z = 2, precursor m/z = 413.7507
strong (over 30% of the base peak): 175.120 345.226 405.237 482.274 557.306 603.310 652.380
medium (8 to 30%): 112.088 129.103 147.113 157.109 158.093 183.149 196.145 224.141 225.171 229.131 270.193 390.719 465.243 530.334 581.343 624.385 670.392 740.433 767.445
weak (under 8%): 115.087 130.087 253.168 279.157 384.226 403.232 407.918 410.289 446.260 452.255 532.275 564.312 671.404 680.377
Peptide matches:
* RLPDVAR - very high, 99%
Modifications: none
Chemical formula: C35H63N13O10
Calculated mass: 825.4821 Da
Precursor error: +5.8 ppm
Matched intensity: 67%
Backbone bonds with an ion: 5 of 6
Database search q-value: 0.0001
From protein: histidine kinase (DVU_0258, Q72FF6)
Residues: 634-640
Organism: Nitratidesulfovibrio vulgaris
Measured neutral mass: 825.487 Da
Residues whose order the peaks leave open: P3-D4
Peak identities:
112.088	R-NH3 immonium
157.109	y1-H2O
158.093	y1-NH3
175.120	y1
229.131	y2-NH3
253.168	b2-NH3
270.193	b2
279.157	y5(2+)
345.226	y3
405.237	precursor-NH3(2+)
465.243	b4-NH3
482.274	b4
557.306	y5
564.312	b5-NH3
581.343	b5
624.385	a6
652.380	b6
670.392	y6

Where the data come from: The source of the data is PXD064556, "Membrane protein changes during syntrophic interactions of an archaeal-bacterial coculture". Species listed for the study: Nitratidesulfovibrio vulgaris str. Hildenborough and Methanococcus maripaludis S2. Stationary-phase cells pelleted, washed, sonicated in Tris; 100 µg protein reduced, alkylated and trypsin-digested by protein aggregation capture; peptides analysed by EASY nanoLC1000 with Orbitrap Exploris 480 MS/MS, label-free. The sample: material: whole cells; medium: CCMA medium, anaerobic, 37 °C; time: stationary phase. Digestion enzyme: trypsin. Spectra were acquired by HCD fragmentation; the instrument was Orbitrap Exploris 480.